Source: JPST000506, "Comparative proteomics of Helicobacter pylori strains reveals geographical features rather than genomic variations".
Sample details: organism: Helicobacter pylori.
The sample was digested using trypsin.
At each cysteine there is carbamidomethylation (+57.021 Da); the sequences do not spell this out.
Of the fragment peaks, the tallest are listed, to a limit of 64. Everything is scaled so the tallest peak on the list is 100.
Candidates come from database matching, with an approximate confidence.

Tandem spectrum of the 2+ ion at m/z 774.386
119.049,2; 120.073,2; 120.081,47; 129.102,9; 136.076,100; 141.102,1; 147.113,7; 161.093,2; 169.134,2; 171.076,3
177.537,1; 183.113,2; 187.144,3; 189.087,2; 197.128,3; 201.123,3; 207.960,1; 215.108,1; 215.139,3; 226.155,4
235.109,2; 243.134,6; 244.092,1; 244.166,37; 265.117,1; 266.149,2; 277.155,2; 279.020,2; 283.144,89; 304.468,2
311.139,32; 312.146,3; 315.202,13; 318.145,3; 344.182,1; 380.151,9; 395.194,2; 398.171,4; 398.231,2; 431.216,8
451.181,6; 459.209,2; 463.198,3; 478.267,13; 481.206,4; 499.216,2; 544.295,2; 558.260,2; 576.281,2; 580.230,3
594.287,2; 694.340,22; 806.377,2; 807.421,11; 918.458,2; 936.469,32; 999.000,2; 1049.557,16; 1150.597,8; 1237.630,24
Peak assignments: y1 147.113 | y2 244.166 | y3 315.202 | y4 478.267 | y6 694.340 | y7 807.421 | y8 936.469 | y9 1049.557 | y10 1150.597 | y11 1237.630 | b2 311.139 | b3 398.171 | b4 499.216 | y1-H2O 129.102 | y2-H2O 226.155 | y8-H2O 918.458 | b4-H2O 481.206 | b5-H2O 594.287 | a2 283.144 | int. ST-CO 161.093 | int. ST-H2O 171.076 | int. IS-H2O 183.113 | int. TI-CO 187.144 | int. ST 189.087 | int. TI-H2O 197.128 | int. IS 201.123 | int. TI 215.139 | int. FS 235.109 | int. IE 243.134 | int. TIE 344.182 | int. STIE 431.216 | int. SEYA 451.181 | int. EISE 459.209 | immonium F 120.081 | immonium Y 136.076
Sequence: YFSTIEISEYAPK
Estimated probability: 0.99
Elemental formula: C73H106N14O23 | Calculated mass: 1546.7555 Da | Backbone bonds with an ion: 10 of 12 | Residues the ladder does not order: Y1-F2, S8-E9